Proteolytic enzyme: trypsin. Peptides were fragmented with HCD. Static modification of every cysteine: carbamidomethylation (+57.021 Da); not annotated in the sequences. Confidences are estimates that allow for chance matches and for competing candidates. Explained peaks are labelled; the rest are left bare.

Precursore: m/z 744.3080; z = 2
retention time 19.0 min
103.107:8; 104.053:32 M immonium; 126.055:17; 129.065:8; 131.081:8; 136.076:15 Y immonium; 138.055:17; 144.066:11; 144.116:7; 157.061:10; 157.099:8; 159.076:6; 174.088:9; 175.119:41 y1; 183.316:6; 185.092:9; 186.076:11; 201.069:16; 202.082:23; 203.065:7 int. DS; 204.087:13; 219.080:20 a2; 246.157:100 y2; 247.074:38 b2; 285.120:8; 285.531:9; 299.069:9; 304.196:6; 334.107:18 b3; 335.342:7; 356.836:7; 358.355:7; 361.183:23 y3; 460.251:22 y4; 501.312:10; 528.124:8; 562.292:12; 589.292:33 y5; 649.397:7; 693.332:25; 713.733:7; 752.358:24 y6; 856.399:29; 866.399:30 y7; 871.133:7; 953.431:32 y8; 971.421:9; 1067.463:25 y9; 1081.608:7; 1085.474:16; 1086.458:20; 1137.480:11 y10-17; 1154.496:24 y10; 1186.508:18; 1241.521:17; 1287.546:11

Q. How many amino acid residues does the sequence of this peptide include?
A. 13 residues.

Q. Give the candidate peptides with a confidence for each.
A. MDSSNSNYEVDAR
Assignment confidence: very strong
Probably mixed in: NSTTNDYMNTTAR (2+, m/z 744.82): b2 202.082, y5 562.292, y6 693.332, y7 856.399, y8 971.421, y9 1085.474, y10 1186.508